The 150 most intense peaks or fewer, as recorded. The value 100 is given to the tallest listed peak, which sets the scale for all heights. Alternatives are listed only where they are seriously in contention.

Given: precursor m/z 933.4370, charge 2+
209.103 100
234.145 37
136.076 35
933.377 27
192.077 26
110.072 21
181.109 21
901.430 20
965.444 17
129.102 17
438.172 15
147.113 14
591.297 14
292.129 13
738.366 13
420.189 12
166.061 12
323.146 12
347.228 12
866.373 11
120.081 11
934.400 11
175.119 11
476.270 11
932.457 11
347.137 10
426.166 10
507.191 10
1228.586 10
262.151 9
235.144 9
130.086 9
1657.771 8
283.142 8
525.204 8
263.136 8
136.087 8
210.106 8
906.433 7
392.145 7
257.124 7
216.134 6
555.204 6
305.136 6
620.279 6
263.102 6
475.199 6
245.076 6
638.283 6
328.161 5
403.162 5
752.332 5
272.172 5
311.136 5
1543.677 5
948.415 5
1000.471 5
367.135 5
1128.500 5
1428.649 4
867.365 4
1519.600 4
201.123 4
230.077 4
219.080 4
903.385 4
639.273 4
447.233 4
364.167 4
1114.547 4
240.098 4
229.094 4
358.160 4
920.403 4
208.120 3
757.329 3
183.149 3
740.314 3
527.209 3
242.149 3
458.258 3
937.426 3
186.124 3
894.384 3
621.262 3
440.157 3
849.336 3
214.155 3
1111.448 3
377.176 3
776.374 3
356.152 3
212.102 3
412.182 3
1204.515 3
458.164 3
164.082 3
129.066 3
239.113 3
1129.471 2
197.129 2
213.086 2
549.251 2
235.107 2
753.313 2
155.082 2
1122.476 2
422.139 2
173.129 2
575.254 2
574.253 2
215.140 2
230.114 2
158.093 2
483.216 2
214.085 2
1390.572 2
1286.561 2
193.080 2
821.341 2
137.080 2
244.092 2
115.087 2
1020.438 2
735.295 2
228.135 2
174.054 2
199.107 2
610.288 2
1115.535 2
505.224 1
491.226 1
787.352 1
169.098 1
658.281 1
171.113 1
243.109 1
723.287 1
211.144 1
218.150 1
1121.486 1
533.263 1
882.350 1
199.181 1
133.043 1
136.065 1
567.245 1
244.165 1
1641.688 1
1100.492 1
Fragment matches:
Imm-H: 110.072
Imm-F: 120.081
y1-H2O: 129.102
y1-NH3: 130.086
Imm-Y: 136.076
Imm-Y isotope: 137.080
y1: 147.113
internal SI-CO: 173.129
a2: 181.109
internal SI: 201.123
b2: 209.103
b2 isotope: 210.106
y2-H2O: 216.134
internal IN: 228.135
internal NN: 229.094
internal ND: 230.077
y2: 234.145
internal FD-CO: 235.107
internal DE: 245.076
internal FD: 263.102
internal YF-CO: 283.142
b3-H2O: 305.136
internal YF: 311.136
b3: 323.146
internal NNV: 328.161
y3: 347.228
internal DEI: 358.160
internal HND: 367.135
internal FDE: 392.145
internal YFD: 426.166
b4: 438.172
y4-H2O: 458.258
y4: 476.270
internal NNVY: 491.226
b5-H2O: 507.191
b5: 525.204
internal YFDE: 555.204
y5: 591.297
b6-H2O: 620.279
b6-NH3: 621.262
b6: 638.283
y6: 738.366
b7: 752.332
b8: 866.373
y7: 901.430
b9-NH3: 948.415
b9: 965.444
y9: 1114.547
b10: 1128.500
y10: 1228.586
y14: 1657.771
Sequences that fit:
1. AHNDSINNVYFDEISK | very strong
PTMs: none
Calculated mass: 1864.8592 Da
Cleavages seen: 14 of 15
Source protein: Protein FAN (LOC118273098, A0A9R0ENI6)
Organism: Spodoptera frugiperda

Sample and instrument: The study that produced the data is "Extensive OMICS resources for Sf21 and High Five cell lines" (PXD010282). The study covers Spodoptera frugiperda and Trichoplusia ni. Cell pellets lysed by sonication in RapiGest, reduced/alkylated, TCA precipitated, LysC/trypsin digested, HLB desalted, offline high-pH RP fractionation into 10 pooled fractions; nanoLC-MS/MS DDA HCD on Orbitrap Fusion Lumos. Sample conditions: strain: Sf21; material: cells; extract: tryptic peptides, high pH reversed-phase prefractionated; method: MaxQuant Andromeda peak list, HCD FTMS. Peptides were generated by digestion with trypsin. Where isotope peaks gave a fragment's charge, it was converted to its singly charged m/z.